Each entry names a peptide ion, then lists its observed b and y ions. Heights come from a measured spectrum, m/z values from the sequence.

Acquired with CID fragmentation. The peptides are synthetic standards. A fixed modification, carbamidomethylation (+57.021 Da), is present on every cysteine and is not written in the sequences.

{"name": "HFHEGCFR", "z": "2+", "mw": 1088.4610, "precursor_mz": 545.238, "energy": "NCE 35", "ions": [[175.119, 66, "y1"], [276.122, 17, "b4 2+"], [285.135, 704, "b2"], [304.632, 22, "b5 2+"], [322.187, 6, "y2"], [334.645, 32, "y5 2+"], [384.648, 8, "b6 2+"], [403.174, 168, "y6 2+"], [422.194, 47, "b3"], [458.182, 71, "b7 2+"], [476.708, 428, "y7 2+"], [482.218, 64, "y3"], [539.240, 176, "y4"], [551.236, 21, "b4"], [608.258, 21, "b5"], [668.282, 266, "y5"], [768.288, 11, "b6"], [805.341, 999, "y6"], [915.357, 82, "b7"], [952.409, 78, "y7"]]}

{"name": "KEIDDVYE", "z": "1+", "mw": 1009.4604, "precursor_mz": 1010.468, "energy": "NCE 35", "ions": [[311.124, 11, "y2"], [371.229, 71, "b3"], [410.192, 6, "y3"], [486.256, 241, "b4"], [525.219, 3, "y4"], [601.283, 270, "b5"], [640.246, 2, "y5"], [700.351, 990, "b6"], [753.330, 36, "y6"], [863.415, 999, "b7"], [882.373, 24, "y7"]]}

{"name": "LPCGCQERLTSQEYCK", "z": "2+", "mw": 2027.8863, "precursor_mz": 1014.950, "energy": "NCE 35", "ions": [[307.143, 110, "y2"], [371.175, 35, "b3"], [470.207, 245, "y3"], [501.218, 14, "b8 2+"], [592.790, 12, "y9 2+"], [599.249, 155, "y4"], [608.284, 20, "b10 2+"], [657.311, 16, "y10 2+"], [715.829, 65, "b12 2+"], [716.285, 65, "b6"], [721.341, 11, "y11 2+"], [727.308, 93, "y5"], [780.351, 244, "b13 2+"], [801.356, 50, "y12 2+"], [814.340, 422, "y6"], [829.867, 259, "y13 2+"], [845.328, 195, "b7"], [861.882, 171, "b14 2+"], [909.882, 527, "y14 2+"], [915.388, 257, "y7"], [941.898, 261, "b15 2+"], [958.408, 999, "y15 2+"], [1001.429, 196, "b8"], [1028.472, 79, "y8"], [1114.513, 173, "b9"], [1184.573, 307, "y9"], [1215.561, 446, "b10"], [1302.593, 149, "b11"], [1313.615, 89, "y10"], [1430.651, 456, "b12"], [1441.674, 64, "y11"], [1559.694, 792, "b13"], [1601.705, 20, "y12"], [1658.726, 217, "y13"], [1722.757, 579, "b14"], [1818.757, 116, "y14"], [1882.788, 62, "b15"], [1915.810, 9, "y15"]]}

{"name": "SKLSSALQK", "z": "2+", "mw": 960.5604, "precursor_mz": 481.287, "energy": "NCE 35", "ions": [[147.113, 8, "y1"], [216.134, 282, "b2"], [230.150, 1, "y4 2+"], [252.145, 4, "b5 2+"], [275.171, 16, "y2"], [317.182, 1, "y6 2+"], [329.218, 159, "b3"], [344.205, 2, "b7 2+"], [388.255, 27, "y3"], [416.250, 42, "b4"], [437.771, 74, "y8 2+"], [459.293, 39, "y4"], [503.282, 13, "b5"], [546.325, 91, "y5"], [574.320, 17, "b6"], [633.357, 541, "y6"], [687.404, 35, "b7"], [746.441, 999, "y7"], [815.462, 69, "b8"]]}

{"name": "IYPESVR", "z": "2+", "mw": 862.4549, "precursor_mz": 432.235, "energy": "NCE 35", "ions": [[175.119, 20, "y1"], [274.187, 2, "y2"], [277.155, 470, "b2"], [294.161, 538, "y5 2+"], [361.219, 6, "y3"], [374.207, 10, "b3"], [375.693, 21, "y6 2+"], [490.262, 8, "y4"], [503.250, 3, "b4"], [587.315, 999, "y5"], [590.282, 3, "b5"], [689.350, 4, "b6"], [750.378, 6, "y6"]]}

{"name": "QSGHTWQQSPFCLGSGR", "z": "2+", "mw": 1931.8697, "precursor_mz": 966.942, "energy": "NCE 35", "ions": [[273.119, 5, "b3"], [319.172, 47, "y3"], [376.194, 298, "y4"], [410.178, 35, "b4"], [447.219, 4, "y8 2+"], [477.215, 25, "b8 2+"], [489.278, 175, "y5"], [511.226, 45, "b5"], [569.257, 20, "b10 2+"], [649.309, 317, "y6"], [697.305, 184, "b6"], [762.357, 25, "y13 2+"], [779.349, 27, "b13 2+"], [796.377, 73, "y7"], [825.364, 140, "b7"], [830.886, 222, "y14 2+"], [851.376, 82, "b15 2+"], [859.397, 459, "y15 2+"], [893.430, 999, "y8"], [902.913, 64, "y16 2+"], [953.422, 206, "b8"], [980.462, 783, "y9"], [1040.454, 242, "b9"], [1108.520, 398, "y10"], [1137.507, 14, "b10"], [1236.579, 625, "y11"], [1284.576, 56, "b11"], [1422.658, 406, "y12"], [1444.606, 51, "b12"], [1523.706, 362, "y13"], [1557.690, 61, "b13"], [1614.712, 8, "b14"], [1660.765, 2, "y14"], [1701.744, 7, "b15"], [1717.786, 13, "y15"], [1758.765, 24, "b16"]]}

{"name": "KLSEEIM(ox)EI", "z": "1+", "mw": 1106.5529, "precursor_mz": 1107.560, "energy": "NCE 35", "ions": [[408.180, 81, "y3"], [458.261, 38, "b4"], [521.264, 42, "y4"], [587.304, 222, "b5"], [650.307, 34, "y5"], [700.388, 969, "b6"], [779.349, 17, "y6"], [847.423, 382, "b7"], [866.381, 57, "y7"], [976.466, 999, "b8"], [979.465, 116, "y8"]]}